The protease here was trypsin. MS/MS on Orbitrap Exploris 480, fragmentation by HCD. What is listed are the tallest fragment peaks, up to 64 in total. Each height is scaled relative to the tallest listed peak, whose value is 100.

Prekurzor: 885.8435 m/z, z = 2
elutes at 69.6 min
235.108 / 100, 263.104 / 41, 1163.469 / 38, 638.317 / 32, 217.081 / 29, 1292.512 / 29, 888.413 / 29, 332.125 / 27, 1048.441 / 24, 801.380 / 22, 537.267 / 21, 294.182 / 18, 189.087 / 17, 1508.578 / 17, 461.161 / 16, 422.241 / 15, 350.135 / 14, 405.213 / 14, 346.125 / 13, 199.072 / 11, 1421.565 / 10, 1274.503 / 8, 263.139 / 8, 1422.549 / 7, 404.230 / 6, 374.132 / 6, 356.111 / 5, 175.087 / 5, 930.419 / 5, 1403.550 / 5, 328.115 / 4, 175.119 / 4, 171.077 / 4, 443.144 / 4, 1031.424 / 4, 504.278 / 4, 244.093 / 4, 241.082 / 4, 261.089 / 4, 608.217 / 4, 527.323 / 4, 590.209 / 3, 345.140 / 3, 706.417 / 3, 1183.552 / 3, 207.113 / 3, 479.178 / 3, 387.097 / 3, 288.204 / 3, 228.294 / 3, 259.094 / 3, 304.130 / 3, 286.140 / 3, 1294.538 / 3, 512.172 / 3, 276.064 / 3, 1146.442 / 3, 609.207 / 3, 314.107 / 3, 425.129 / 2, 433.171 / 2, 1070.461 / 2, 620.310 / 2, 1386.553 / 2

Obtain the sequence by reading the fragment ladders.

The precursor ion (m/z 885.8435, charge 2+) has a neutral mass of 1769.672 Da.

Here is the y series, read from the C-terminus and starting from water plus a proton (19.018):
y2 294.182: +275.164 = possibly F + K
y3 422.241: +128.059 = Q
y4 537.267: +115.026 = D
y5 638.317: +101.050 = T
y6 801.380: +163.063 = Y
y7 888.413: +87.033 = S
y8 1048.441: +160.028 = C(+57.02)
y9 1163.469: +115.028 = D
y10 1292.512: +129.043 = E
y11 1421.565: +129.053 = E
y12 1508.578: +87.013 = S
The gap from the last y ion to the whole peptide (MH+) is 262.10, which corresponds to possibly D + F

b series | from N-terminus | start H+ (1.007):
b2 263.104: +262.097 = possibly D + F, or M + M
b3 350.135: +87.031 = S
b4 479.178: +129.043 = E
b5 608.217: +129.039 = E

That gives [262.097 Da]SEEDC[+57.0215]SYTDQ[275.164 Da]; these steps do not settle the rest.

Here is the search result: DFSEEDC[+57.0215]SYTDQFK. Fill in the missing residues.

262.097 Da is DF, whose residues add up to 262.095.
275.164 Da is FK, whose residues add up to 275.163.
Peptide mass: 1769.673 Da (calculated).

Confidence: firm
Identified fragments: int. SE-28 = 189.09; int. SE-18 = 199.07; int. SE = 217.08; a2 = 235.11; int. EE-18 = 241.08; int. DQ = 244.09; int. EE = 259.09; b2 = 263.10; int. DC[+57.0215] = 276.06; y2 = 294.18; int. SEE-18 = 328.12; b3-18 = 332.13; int. TDQ = 345.14; int. SEE = 346.13; b3 = 350.14; y3-18 = 404.23; y3-17 = 405.21; y3 = 422.24; b4 = 479.18; y4 = 537.27; b5-18 = 590.21; b5 = 608.22; y5-18 = 620.31; y5 = 638.32; y6 = 801.38; y7 = 888.41; y8-17 = 1031.42; y8 = 1048.44; y9-17 = 1146.44; y9 = 1163.47; y10-18 = 1274.50; y10 = 1292.51; y11-18 = 1403.55; y11 = 1421.57; y12 = 1508.58